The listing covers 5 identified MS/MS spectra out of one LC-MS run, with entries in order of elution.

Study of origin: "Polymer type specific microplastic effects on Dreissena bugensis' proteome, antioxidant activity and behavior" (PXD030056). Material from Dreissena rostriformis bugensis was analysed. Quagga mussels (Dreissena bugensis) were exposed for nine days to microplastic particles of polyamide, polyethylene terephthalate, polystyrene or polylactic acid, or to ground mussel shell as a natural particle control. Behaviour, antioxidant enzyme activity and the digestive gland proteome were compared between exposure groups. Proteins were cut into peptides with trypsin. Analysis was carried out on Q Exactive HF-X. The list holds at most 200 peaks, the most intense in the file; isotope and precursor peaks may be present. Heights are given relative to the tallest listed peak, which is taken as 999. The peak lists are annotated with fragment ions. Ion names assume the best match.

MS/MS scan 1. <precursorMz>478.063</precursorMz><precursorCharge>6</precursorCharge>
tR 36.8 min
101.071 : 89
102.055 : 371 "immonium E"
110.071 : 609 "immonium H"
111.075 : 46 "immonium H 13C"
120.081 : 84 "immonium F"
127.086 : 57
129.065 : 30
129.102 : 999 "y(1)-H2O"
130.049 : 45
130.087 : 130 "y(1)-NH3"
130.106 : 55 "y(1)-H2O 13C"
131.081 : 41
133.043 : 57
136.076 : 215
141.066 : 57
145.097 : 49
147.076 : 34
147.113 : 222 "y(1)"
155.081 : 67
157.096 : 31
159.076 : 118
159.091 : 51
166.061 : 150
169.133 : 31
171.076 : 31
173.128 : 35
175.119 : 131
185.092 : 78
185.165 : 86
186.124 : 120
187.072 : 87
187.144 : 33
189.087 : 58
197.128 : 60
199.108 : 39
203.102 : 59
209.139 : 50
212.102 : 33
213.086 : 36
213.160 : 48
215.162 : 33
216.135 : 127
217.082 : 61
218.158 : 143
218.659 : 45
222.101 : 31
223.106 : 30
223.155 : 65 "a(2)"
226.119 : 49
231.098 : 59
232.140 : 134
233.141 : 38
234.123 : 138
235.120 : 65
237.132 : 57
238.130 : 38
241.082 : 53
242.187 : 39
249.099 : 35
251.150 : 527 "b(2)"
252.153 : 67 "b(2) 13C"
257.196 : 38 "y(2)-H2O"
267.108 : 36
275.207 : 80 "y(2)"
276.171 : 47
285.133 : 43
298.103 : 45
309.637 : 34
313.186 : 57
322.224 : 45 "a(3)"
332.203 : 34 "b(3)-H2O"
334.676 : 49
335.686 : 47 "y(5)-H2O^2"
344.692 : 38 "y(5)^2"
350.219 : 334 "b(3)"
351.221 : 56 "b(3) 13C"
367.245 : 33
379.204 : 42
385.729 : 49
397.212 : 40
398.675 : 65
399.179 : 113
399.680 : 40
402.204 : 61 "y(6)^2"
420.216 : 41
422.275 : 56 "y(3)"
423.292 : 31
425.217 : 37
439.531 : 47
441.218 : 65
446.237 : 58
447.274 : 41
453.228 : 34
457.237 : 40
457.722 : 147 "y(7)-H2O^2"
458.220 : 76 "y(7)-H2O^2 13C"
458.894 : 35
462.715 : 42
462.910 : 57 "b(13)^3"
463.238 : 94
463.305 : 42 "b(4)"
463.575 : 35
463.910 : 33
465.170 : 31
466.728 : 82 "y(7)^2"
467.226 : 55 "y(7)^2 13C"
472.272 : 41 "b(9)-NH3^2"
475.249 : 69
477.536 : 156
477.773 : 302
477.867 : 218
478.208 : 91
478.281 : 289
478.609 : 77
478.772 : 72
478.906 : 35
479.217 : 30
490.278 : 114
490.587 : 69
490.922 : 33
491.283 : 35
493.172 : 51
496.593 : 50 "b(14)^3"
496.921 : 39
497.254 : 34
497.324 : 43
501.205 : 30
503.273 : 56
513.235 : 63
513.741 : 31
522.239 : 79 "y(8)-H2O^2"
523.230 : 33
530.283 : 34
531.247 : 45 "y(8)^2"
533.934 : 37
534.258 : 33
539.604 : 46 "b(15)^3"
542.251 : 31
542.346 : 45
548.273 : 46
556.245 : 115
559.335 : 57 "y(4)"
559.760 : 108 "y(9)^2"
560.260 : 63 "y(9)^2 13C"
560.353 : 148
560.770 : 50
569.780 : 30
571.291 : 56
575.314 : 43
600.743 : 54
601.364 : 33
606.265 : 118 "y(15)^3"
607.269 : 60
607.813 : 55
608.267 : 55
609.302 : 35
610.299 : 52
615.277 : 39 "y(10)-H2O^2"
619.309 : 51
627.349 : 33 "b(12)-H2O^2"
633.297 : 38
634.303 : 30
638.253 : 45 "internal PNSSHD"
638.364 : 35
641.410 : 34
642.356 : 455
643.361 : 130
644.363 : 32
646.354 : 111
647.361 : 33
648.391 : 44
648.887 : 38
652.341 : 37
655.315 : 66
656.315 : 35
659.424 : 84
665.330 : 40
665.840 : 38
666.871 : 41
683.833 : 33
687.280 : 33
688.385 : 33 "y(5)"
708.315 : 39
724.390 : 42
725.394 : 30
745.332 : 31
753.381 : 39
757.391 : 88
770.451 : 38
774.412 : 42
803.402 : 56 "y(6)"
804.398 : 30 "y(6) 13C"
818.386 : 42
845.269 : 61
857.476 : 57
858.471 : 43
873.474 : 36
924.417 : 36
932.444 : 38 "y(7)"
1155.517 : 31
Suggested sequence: IHVITGKPNSSHDTEEGEEDEHFKK (prob. 99%)
Modifications: none
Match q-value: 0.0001
Order not fixed by the main ion series: I1-H2, T5-S10, S11-D13

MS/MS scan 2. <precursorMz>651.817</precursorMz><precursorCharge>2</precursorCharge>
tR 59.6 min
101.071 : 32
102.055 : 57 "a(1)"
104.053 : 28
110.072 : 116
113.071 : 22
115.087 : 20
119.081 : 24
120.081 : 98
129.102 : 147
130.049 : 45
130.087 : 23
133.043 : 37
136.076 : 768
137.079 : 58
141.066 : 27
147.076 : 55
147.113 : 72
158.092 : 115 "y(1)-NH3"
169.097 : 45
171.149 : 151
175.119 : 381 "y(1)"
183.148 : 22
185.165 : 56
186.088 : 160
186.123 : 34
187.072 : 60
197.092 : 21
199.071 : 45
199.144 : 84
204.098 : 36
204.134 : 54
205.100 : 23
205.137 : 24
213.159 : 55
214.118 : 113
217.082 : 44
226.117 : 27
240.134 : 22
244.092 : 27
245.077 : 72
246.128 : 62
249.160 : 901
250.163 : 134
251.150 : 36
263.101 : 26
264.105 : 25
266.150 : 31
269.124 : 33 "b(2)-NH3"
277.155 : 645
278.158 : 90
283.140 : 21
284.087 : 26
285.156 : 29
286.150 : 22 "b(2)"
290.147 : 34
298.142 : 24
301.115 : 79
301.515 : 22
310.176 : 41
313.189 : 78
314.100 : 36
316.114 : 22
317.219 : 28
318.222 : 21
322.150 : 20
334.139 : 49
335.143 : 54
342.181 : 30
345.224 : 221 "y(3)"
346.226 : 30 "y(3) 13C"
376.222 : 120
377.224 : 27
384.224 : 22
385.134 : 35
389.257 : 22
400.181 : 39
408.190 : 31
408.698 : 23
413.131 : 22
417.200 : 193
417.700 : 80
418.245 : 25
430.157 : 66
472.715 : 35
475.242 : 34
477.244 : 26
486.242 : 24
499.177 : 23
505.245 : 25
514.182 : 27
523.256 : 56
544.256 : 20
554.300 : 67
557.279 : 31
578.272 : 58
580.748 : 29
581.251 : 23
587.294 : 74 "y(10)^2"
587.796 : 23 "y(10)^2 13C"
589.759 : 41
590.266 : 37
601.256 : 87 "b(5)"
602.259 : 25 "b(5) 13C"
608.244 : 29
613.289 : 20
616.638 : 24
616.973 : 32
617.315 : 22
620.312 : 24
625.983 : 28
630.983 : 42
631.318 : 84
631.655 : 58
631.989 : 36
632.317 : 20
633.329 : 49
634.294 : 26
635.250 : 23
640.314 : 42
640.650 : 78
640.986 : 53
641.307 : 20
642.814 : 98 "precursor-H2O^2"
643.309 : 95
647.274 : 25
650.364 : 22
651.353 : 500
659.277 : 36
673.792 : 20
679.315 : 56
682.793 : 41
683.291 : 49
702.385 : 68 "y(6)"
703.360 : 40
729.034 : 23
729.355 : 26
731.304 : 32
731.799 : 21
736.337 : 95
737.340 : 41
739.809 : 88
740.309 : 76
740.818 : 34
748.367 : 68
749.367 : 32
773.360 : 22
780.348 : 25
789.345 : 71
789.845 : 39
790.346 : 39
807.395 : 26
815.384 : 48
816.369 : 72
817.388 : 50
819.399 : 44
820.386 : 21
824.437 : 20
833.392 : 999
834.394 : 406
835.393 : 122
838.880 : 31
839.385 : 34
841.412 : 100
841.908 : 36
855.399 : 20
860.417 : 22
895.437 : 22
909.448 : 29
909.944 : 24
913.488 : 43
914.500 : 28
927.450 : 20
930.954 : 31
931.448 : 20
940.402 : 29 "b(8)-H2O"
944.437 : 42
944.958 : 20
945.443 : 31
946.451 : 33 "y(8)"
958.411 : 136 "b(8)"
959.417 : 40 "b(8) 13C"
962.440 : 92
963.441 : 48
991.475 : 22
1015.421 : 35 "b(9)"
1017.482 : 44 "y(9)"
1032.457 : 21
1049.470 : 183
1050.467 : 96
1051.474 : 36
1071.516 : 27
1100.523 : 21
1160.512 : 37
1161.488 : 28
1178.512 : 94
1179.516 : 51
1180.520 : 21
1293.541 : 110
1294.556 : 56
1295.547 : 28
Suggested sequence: ERAEDELDGLR (prob. 90%)
Modifications: none
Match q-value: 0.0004
Order not fixed by the main ion series: E4-D5, E6-D8

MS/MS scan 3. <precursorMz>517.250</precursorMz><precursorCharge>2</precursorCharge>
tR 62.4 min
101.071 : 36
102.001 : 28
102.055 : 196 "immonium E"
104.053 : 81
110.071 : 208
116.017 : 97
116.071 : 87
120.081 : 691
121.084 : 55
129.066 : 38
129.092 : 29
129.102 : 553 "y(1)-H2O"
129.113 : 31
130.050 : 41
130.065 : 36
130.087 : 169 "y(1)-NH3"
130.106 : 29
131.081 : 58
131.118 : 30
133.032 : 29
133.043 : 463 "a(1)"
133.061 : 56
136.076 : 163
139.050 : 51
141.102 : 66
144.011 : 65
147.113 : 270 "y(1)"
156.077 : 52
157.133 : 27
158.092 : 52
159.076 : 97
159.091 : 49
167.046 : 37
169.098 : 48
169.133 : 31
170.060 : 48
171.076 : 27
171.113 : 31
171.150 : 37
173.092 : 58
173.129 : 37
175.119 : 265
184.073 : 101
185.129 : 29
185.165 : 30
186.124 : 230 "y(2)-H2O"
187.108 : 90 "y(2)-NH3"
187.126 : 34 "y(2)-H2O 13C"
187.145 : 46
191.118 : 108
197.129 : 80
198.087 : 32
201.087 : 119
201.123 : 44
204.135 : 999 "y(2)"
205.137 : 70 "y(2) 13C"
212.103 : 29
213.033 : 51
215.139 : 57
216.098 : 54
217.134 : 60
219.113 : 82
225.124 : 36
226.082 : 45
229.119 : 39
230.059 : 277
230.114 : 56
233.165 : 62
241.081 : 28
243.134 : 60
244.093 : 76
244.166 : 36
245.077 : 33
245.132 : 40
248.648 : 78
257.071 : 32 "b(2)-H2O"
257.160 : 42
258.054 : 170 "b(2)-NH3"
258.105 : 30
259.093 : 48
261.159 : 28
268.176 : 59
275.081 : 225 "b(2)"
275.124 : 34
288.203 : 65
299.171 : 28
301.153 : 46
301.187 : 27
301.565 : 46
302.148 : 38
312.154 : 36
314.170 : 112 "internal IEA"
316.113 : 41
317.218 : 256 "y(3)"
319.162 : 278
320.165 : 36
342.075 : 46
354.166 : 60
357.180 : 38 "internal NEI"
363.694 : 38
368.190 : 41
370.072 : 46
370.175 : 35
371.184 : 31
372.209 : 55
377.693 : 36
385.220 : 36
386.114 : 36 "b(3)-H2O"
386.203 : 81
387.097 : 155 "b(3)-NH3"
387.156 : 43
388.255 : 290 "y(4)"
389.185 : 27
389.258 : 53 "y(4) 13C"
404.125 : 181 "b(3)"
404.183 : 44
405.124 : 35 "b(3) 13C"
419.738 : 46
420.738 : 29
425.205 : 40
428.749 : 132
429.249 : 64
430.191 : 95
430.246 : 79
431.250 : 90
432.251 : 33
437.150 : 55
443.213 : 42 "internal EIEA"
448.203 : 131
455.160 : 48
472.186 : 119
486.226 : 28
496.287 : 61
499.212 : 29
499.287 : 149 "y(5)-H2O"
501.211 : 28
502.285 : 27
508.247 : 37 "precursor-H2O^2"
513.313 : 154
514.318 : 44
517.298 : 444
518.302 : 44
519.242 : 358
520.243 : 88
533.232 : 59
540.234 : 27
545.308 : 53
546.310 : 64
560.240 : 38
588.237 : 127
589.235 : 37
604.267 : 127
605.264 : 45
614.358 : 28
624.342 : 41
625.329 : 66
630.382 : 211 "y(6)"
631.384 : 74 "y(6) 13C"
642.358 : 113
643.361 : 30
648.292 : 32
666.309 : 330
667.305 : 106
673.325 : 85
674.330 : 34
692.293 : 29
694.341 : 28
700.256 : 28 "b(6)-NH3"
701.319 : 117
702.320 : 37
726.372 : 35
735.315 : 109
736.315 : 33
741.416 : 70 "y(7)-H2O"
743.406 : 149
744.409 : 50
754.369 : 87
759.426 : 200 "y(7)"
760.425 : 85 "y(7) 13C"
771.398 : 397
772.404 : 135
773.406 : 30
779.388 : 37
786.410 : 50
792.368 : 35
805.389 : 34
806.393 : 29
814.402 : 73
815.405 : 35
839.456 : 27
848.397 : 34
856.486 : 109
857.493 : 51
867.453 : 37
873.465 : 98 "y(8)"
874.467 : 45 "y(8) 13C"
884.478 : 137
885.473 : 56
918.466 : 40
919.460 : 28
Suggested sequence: C(cam)NEIEAIGK (prob. 99%)
Modifications: carbamidomethylation on C1
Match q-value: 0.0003
Order not fixed by the main ion series: I4-E5
Probably co-isolated: DRDNSLLMAENDR, 3+, precursor 516.91. Ions: y(1) 175.119, y(4) 533.232, b(5) 588.237, y(5) 604.267, b(6) 701.319, b(7) 814.402, y(7) 848.397

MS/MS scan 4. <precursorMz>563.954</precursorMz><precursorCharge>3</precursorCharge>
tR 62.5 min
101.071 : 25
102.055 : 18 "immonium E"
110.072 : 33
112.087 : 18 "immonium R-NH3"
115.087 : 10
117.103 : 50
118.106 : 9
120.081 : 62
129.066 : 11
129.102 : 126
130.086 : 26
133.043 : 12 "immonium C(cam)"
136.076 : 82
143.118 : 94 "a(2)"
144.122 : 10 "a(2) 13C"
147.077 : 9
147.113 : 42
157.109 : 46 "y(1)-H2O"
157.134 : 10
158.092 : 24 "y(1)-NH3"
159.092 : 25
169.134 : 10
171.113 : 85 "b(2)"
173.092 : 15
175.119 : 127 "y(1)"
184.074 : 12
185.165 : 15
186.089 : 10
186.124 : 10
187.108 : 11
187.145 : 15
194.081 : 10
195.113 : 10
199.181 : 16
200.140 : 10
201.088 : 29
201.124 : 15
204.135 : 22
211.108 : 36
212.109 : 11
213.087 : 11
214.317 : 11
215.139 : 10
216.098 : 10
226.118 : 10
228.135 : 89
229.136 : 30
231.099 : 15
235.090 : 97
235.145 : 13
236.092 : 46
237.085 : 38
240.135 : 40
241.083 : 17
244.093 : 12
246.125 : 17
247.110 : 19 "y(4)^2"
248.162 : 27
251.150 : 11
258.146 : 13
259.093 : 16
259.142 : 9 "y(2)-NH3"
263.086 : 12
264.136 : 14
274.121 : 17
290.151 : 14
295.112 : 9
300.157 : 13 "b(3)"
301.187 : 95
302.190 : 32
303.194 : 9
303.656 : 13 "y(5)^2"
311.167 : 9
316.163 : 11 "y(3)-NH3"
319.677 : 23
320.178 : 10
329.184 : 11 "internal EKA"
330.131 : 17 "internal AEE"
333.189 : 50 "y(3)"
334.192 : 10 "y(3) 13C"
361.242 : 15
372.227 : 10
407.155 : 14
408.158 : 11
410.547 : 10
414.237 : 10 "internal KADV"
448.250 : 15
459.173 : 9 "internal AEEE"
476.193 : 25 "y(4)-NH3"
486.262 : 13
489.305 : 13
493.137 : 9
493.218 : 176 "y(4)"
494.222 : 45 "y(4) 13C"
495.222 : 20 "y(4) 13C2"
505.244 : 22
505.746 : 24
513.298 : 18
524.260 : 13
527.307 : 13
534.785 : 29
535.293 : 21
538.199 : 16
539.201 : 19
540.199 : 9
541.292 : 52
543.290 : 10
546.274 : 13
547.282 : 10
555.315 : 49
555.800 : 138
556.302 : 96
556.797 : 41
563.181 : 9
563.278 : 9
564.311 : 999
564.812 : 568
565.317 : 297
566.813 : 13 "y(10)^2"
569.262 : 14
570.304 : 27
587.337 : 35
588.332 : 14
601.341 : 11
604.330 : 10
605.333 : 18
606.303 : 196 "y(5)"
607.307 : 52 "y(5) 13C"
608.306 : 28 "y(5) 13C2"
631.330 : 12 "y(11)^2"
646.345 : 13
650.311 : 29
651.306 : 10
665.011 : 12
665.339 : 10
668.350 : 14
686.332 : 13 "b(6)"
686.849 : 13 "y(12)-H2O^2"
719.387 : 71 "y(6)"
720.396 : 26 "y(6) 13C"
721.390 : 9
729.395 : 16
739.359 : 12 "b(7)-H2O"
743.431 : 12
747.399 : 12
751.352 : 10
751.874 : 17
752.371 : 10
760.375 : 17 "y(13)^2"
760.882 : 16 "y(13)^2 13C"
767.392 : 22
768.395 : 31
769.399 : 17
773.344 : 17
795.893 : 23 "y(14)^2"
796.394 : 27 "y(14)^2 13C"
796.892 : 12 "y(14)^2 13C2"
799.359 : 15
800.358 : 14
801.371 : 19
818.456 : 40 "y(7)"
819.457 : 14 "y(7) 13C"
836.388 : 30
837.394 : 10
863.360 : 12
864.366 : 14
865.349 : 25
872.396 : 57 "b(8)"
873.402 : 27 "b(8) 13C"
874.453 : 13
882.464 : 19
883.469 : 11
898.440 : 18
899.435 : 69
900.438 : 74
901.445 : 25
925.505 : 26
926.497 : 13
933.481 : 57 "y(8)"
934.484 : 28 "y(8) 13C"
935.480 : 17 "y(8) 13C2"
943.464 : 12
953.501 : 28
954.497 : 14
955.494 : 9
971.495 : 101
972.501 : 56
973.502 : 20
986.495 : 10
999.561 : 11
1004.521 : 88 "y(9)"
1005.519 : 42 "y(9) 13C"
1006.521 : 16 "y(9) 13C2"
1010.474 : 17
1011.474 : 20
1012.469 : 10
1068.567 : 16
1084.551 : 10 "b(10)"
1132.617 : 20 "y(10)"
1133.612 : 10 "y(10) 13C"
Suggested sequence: VAEEEKADVIIC(cam)GTR (prob. 99%)
Modifications: carbamidomethylation on C12
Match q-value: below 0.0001
Order not fixed by the main ion series: G13-T14

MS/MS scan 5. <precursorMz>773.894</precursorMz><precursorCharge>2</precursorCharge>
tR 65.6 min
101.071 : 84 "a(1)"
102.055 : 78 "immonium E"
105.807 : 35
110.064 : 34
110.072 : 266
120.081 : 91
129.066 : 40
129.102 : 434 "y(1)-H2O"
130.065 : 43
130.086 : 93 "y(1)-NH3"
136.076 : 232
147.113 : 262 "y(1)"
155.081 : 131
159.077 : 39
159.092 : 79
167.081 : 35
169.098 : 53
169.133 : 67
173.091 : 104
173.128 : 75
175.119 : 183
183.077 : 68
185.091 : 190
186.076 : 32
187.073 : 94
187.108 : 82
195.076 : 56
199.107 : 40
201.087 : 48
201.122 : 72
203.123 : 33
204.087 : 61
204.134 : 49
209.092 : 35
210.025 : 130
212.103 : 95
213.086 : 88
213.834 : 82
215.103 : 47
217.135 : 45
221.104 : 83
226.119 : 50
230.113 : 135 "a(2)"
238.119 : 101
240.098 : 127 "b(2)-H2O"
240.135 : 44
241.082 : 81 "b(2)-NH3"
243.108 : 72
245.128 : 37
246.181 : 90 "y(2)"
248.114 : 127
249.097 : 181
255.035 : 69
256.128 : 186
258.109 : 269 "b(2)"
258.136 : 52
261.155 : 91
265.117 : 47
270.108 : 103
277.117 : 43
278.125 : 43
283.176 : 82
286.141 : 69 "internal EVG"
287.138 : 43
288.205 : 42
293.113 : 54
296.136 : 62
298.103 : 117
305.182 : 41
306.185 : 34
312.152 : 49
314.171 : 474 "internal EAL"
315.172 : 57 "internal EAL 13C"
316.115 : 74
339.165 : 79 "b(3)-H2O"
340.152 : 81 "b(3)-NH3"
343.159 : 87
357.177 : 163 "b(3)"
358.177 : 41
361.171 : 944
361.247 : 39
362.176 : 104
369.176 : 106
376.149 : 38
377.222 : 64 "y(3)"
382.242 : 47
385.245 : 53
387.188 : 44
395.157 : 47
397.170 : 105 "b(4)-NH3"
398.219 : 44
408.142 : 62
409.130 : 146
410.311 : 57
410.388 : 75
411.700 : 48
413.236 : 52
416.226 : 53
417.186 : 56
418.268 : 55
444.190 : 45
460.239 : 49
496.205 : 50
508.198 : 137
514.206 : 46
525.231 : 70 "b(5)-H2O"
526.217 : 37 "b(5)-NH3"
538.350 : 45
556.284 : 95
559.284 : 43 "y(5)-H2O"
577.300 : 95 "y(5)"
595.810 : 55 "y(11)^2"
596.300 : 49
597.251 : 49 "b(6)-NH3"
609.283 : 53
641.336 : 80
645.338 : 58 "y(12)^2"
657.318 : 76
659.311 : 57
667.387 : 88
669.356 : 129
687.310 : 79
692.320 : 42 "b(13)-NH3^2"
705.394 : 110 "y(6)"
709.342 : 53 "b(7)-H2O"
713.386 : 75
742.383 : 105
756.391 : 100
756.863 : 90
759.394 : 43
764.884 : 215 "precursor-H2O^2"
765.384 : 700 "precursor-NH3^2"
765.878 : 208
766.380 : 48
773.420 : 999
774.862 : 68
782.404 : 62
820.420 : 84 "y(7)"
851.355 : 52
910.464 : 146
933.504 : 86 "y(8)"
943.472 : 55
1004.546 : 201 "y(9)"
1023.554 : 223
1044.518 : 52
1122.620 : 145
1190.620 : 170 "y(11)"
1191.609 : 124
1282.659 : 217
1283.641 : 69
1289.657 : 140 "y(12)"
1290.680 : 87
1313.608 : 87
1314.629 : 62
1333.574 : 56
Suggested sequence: QEVGEALDKAEMVK (prob. 99%)
Modifications: none
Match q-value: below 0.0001
Order not fixed by the main ion series: Q1-E2, G4-E5, A10-E11